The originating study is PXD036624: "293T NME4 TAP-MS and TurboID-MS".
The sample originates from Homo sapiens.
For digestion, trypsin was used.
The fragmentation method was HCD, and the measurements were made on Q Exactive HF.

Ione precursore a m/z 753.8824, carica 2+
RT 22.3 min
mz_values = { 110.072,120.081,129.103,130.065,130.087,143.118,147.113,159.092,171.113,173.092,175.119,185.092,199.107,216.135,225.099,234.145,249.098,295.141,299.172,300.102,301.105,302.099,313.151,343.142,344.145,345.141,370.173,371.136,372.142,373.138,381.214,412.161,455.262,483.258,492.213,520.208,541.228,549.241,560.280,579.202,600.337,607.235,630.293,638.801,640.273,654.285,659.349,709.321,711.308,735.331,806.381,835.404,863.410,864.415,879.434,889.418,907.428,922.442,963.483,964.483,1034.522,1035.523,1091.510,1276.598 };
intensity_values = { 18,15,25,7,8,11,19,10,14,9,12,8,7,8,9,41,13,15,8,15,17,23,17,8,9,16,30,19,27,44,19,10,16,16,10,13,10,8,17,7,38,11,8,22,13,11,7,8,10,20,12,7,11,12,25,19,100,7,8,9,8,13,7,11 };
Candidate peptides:
1. TPSGSHSGPVPSQGLV (fairly high, 90%)
Mods: none
Chemical formula: C64H103N19O23
Error: +1.9 ppm
Taxon: Homo sapiens
Precursor neutral mass: 1505.750 Da
Residues the ladder does not order: T1-P2, S3-S7, P9-V10, P11-S12, Q13-G14, L15-V16
Assignments: imm. H = 110.072; a2 = 171.113; b2 = 199.107; internal PSQ-H2O = 295.141; internal QGL = 299.172; internal PSQ = 313.151; internal PSQG = 370.173; internal PVPS = 381.214; internal PSQGL = 483.258; b6-H2O = 549.241; y6 = 600.337; b14-NH3++ = 630.293; b14++ = 638.801; b7 = 654.285; b8 = 711.308; a10 = 879.434; b10-H2O = 889.418; b10 = 907.428; b12 = 1091.510; b14 = 1276.598